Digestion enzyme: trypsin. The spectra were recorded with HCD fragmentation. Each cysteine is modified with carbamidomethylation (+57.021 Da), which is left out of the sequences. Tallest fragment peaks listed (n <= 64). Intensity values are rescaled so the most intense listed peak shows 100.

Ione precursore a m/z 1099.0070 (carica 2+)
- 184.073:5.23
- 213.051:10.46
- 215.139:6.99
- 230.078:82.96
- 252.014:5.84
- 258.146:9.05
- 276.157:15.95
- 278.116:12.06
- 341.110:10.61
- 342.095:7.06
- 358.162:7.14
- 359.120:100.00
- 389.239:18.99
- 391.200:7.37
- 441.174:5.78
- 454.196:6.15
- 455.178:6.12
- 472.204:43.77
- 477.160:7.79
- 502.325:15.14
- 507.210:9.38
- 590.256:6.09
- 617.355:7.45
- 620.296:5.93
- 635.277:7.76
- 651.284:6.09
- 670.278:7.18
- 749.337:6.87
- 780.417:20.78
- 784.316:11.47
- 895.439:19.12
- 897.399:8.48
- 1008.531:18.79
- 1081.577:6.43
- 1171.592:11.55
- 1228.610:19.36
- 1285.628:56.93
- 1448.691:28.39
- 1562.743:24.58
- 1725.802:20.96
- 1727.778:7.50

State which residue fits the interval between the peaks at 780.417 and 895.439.
Gap 115.022: aspartate (D), residue mass 115.027.

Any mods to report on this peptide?
None to report.

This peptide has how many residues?
The peptide has 18 residues.

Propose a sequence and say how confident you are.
{"NDELYNYGGYLDYDIIEK": "99%"}

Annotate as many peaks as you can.
276.157 = y2 | 389.239 = y3 | 502.325 = y4 | 617.355 = y5 | 780.417 = y6 | 895.439 = y7 | 1008.531 = y8 | 1171.592 = y9 | 1228.610 = y10 | 1285.628 = y11 | 1448.691 = y12 | 1562.743 = y13 | 1725.802 = y14 | 230.078 = b2 | 359.120 = b3 | 472.204 = b4 | 635.277 = b5 | 258.146 = y2-H2O | 213.051 = b2-NH3 | 341.110 = b3-H2O | 342.095 = b3-NH3 | 454.196 = b4-H2O | 455.178 = b4-NH3 | 278.116 = internal YN | 358.162 = internal DEL | 391.200 = internal LYN | 507.210 = internal LDYD

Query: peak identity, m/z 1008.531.
The ion y8 gives the peak at m/z 1008.531; it corresponds to the last 8 residues (LDYDIIEK), charge 1+.

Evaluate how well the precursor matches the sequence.
The mass error is +4.3 ppm, as the calculated m/z is 1099.0022.

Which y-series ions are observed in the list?
y2, y3, y4, y5, y6, y7, y8, y9, y10, y11, y12, y13 and y14.

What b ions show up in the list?
b2, b3, b4 and b5.